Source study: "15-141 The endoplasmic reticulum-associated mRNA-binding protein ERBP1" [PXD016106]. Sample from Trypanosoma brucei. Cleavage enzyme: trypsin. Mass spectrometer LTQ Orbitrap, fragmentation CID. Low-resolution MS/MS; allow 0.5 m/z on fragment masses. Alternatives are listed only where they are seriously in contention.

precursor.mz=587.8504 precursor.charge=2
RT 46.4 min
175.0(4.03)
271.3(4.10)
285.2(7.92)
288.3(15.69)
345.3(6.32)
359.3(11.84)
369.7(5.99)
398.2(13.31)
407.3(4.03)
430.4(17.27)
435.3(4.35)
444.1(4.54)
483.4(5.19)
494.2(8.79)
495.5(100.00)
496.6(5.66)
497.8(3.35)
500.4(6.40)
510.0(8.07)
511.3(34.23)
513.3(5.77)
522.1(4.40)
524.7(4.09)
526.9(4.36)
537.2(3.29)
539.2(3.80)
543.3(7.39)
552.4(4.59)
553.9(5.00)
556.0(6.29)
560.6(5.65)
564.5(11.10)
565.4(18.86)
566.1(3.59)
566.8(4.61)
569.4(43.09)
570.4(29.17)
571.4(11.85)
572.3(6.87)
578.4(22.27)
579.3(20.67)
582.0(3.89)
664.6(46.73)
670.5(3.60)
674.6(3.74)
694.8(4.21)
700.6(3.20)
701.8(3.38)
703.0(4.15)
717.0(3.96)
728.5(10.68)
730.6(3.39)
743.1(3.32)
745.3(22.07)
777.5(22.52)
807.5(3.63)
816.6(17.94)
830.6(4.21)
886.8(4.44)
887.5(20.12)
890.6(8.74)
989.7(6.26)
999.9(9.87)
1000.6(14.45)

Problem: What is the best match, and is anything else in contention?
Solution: VGQLLAYAALR (almost certain)

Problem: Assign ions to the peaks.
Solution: y1 at 175.0, y2-17 at 271.3, b3 at 285.2, y2 at 288.3, y3 at 359.3, b4 at 398.2, y4 at 430.4, a5 at 483.4, b5-17 at 494.2, y9^2 at 510.0, b5 at 511.3, b6-18 at 564.5, b6-17 at 565.4, y6 at 664.6, b7-17 at 728.5, b7 at 745.3, y7 at 777.5, b8 at 816.6, b9 at 887.5, y8 at 890.6, b10 at 1000.6